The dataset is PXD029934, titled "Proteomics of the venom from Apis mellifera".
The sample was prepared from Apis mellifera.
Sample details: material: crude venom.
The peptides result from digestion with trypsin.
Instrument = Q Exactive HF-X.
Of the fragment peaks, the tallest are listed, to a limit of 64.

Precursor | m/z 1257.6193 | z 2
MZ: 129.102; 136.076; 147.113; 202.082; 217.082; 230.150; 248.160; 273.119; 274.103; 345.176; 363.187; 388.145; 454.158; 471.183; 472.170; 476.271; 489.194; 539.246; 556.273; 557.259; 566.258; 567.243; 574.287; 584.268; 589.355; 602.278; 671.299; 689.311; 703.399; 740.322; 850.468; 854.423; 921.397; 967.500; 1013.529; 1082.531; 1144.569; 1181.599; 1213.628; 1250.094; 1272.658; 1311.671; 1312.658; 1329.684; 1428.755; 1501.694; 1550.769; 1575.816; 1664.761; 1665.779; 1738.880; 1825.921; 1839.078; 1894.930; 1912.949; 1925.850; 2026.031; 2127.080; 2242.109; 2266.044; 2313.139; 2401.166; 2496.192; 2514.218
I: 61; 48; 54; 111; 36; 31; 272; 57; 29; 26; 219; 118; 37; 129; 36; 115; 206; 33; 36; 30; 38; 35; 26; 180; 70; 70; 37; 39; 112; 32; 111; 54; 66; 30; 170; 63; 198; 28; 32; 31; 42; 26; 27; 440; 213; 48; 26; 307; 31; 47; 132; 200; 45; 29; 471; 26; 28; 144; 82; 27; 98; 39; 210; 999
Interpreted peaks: 147.113 (y1 +K) | 248.160 (y2 +T) | 363.187 (y3 +D) | 476.271 (y4 +I) | 589.355 (y5 +L) | 703.399 (y6 +N) | 850.468 (y7 +F) | 1013.529 (y8 +Y) | 1144.569 (y9 +M) | 1272.658 (y10 +K) | 1329.684 (y11 +G) | 1428.755 (y12 +V) | 1575.816 (y13 +F) | 1738.880 (y14 +Y) | 1825.921 (y15 +S) | 1912.949 (y16 +S) | 2026.031 (y17 +I) | 2127.080 (y18 +T) | 2242.109 (y19 +D) | 2313.139 (y20 +A) | 202.082 (b2 +NS) | 273.119 (b3 +A) | 388.145 (b4 +D) | 489.194 (b5 +T) | 602.278 (b6 +I) | 689.311 (b7 +S) | 1501.694 (b14) | 1664.761 (b15 +Y) | 129.102 (y1-H2O) | 230.150 (y2-H2O) | 345.176 (y3-H2O) | 1311.671 (y11-H2O) | 1312.658 (y11-NH3) | 1894.930 (y16-H2O) | 471.183 (b5-H2O) | 472.170 (b5-NH3) | 584.268 (b6-H2O) | 671.299 (b7-H2O) | 921.397 (b9-H2O) | 2514.218 (parent) | 217.082 (int DT) | 274.103 (int SAD) | 136.076 (Y immonium) | 1665.779 (b15 iso1)
Hits:
- NSADTISSYFVGKMYFNLIDTK | 0.99
PTMs: none | Molecular formula: C114H172N26O36S | Theoretical neutral mass: 2513.2148 Da | Intensity explained: 87% | Backbone bonds with an ion: 20 of 21 | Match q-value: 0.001 | Order not shown by the fragments: N1-S2